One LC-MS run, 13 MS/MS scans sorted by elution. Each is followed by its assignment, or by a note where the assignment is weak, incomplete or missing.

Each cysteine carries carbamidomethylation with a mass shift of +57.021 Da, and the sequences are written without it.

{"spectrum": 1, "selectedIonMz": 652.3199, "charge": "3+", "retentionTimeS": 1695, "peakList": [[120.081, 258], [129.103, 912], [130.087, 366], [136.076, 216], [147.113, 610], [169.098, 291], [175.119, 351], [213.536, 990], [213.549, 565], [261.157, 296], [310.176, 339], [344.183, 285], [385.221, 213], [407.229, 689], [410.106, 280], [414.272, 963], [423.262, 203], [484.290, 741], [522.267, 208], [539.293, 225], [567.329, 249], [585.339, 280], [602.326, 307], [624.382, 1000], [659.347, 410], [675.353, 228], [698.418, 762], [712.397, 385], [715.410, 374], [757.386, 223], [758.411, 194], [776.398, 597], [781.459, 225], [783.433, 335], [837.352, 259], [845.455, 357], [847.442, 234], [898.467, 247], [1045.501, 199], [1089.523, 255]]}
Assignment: unknown

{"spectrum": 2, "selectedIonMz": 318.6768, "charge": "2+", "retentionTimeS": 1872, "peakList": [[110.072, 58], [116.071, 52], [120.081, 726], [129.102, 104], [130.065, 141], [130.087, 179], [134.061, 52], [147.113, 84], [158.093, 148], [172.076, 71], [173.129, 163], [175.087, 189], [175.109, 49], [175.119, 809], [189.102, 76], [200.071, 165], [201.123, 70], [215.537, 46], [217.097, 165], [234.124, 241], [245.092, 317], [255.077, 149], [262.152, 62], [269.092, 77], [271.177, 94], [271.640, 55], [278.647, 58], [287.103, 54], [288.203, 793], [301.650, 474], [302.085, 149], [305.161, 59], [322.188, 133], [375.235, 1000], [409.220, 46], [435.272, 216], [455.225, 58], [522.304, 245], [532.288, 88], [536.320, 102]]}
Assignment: no confident match

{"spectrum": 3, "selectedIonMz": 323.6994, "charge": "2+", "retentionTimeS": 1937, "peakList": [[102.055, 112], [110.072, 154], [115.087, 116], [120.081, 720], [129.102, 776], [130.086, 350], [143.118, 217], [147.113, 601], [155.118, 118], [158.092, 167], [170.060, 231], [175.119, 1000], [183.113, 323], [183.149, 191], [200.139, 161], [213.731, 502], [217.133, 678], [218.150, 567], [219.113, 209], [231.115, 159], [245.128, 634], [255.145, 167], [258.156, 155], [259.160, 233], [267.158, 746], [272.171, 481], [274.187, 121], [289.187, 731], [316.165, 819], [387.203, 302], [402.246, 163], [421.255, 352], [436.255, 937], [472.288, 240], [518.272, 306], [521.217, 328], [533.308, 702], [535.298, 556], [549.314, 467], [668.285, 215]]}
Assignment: unidentified

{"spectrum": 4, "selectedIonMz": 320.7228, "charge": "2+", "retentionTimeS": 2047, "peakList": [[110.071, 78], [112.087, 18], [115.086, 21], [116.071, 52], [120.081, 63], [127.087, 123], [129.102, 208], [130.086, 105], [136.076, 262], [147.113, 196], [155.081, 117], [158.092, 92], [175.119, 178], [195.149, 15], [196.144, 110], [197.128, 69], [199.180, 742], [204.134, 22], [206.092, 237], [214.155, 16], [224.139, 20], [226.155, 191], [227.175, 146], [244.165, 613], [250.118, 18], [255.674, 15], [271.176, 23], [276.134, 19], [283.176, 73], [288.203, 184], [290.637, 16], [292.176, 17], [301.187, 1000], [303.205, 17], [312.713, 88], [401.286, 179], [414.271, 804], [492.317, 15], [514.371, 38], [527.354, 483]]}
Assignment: no confident match

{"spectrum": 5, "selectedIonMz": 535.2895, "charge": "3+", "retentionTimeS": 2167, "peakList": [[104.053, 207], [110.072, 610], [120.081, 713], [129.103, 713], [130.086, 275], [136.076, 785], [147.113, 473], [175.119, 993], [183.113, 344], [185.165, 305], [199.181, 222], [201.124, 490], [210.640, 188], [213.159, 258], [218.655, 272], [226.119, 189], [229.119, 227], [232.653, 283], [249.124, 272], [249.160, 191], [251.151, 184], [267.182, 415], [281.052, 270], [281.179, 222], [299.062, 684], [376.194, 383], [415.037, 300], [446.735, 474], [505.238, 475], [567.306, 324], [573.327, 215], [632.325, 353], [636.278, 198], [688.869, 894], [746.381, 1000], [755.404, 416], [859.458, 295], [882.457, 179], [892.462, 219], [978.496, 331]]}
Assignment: no peptide assigned

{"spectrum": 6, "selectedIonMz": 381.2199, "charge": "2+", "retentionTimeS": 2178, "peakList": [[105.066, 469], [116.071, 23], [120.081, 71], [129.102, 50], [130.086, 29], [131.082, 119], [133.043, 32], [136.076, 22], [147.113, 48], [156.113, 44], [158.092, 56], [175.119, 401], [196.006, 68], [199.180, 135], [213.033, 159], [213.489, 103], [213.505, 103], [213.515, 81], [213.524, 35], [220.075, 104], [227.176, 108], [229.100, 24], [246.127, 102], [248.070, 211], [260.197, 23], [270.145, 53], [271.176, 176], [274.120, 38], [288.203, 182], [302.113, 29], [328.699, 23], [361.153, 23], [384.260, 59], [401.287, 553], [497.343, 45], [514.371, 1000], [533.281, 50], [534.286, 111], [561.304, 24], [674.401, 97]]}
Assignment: none found

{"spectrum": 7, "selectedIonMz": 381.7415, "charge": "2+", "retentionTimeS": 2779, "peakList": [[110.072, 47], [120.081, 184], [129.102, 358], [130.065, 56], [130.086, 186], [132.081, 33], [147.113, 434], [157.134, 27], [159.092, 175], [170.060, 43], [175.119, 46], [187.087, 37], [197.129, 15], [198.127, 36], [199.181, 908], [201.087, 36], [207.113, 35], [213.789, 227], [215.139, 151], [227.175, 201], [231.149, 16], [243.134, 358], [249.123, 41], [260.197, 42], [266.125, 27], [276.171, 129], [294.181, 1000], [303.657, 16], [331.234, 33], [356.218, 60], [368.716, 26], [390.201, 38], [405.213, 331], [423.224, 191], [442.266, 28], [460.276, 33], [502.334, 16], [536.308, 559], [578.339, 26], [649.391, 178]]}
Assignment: no confident match

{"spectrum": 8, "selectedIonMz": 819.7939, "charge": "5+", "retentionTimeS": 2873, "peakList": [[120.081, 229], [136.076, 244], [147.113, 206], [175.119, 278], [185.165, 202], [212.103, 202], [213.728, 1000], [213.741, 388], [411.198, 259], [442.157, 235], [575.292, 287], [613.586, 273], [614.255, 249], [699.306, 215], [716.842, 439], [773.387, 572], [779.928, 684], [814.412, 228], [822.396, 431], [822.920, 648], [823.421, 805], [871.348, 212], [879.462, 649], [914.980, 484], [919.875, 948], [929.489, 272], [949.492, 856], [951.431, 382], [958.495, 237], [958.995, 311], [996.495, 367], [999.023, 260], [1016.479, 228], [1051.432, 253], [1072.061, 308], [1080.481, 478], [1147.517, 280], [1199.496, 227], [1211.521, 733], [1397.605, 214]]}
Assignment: no confident match

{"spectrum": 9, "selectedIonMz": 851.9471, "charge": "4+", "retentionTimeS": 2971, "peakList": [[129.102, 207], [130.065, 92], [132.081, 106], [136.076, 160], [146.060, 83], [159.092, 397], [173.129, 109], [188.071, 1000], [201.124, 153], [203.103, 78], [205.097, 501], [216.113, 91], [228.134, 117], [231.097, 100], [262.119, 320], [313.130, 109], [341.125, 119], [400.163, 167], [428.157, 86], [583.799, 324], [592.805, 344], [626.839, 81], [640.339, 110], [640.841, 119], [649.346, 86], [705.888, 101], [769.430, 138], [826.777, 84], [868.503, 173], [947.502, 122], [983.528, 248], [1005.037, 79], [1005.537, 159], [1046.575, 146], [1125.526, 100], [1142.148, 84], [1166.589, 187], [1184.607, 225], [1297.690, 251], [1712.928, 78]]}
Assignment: no confident match

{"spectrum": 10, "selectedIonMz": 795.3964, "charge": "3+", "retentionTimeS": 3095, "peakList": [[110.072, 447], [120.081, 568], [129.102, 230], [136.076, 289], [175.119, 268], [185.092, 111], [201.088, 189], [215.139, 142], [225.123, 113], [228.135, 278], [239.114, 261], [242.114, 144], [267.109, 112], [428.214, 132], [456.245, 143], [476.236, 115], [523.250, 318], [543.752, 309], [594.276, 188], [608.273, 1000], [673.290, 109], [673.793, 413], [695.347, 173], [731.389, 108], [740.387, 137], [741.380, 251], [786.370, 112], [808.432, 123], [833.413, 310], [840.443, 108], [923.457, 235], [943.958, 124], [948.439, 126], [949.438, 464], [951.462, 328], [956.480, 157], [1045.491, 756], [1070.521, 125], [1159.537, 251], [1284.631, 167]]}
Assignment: none found
A peptide near this m/z would explain some peaks: VQEAIAEVAAELNPDGSAQQQSK/3 at m/z 795.06, with b2+ 228.135, b4+ 428.214, b7+ 741.380, y8+ 833.413, b8+ 840.443, y9+ 948.439, y10+ 1045.491, y11+ 1159.537

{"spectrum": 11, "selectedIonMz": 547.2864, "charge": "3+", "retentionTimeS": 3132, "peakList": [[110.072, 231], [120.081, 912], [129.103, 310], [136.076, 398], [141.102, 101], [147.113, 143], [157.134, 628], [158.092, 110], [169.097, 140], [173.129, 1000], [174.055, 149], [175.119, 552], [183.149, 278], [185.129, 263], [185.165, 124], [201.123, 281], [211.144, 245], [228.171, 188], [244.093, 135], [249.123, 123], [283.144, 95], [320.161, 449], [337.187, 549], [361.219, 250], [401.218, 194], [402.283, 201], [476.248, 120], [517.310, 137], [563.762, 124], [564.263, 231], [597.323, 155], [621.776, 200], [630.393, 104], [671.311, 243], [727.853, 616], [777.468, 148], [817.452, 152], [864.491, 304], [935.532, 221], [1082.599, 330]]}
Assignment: no confident match

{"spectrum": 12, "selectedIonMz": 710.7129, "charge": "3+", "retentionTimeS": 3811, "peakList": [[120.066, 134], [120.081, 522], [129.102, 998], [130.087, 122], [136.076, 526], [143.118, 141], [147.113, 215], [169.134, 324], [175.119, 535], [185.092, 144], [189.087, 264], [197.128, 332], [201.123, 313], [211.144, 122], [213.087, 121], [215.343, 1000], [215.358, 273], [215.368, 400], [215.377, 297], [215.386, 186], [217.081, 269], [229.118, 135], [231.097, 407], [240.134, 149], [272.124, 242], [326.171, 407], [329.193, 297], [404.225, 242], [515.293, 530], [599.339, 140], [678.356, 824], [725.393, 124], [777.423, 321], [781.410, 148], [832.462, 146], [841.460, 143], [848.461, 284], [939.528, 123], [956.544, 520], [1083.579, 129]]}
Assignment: none found

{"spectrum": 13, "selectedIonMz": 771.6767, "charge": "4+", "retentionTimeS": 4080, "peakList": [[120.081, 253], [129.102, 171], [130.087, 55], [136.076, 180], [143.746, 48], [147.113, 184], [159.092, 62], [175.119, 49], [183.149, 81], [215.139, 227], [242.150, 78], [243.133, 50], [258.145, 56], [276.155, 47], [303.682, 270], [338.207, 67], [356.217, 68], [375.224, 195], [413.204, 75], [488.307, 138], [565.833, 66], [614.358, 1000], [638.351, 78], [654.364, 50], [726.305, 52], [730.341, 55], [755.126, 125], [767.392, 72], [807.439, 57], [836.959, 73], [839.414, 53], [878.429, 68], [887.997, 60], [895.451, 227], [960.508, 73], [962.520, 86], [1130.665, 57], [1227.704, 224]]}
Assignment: none found

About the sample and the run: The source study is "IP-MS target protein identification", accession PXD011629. Sample conditions: material: SDS-PAGE gel band of immunoprecipitate; treatment: immunoprecipitation with monoclonal antibody; extract: antibody pull-down, in-gel digest. Proteolysis: trypsin. Peptide fragmentation: HCD.